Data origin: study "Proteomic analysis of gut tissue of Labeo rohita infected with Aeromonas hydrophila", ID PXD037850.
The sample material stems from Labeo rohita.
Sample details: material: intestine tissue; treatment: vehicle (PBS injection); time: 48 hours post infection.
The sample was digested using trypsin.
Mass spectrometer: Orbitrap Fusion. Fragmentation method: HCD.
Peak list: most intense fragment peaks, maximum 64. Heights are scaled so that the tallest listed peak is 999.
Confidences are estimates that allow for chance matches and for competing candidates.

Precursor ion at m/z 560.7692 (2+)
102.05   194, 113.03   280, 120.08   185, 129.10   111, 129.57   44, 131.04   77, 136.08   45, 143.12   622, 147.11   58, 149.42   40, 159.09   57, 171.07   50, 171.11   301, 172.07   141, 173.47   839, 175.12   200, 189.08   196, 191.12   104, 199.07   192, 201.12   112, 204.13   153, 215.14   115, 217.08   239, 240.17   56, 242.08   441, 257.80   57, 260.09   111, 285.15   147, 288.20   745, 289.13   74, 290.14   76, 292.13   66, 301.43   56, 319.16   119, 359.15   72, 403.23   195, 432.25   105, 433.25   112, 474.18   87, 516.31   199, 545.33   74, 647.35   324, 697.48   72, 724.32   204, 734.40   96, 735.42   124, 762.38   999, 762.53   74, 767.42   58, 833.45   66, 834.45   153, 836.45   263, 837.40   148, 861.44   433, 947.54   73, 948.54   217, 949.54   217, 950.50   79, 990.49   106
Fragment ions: 175.12 y1 | 288.20 y2 | 403.23 y3 | 516.31 y4 | 647.35 y5 | 762.38 y6 | 861.44 y7 | 990.49 y8 | 131.04 b1 | 260.09 b2 | 359.15 b3 | 474.18 b4 | 242.08 b2-H2O | 102.05 immonium E
Proposed sequence: [Carbamyl]-SEVDMLDIR
Conf.: 90%
Modified residues: carbamylation on the N-terminus
Calculated monoisotopic mass: 1119.5230 Da
Bonds covered: 8 of 8
Observed mass: 1119.524 Da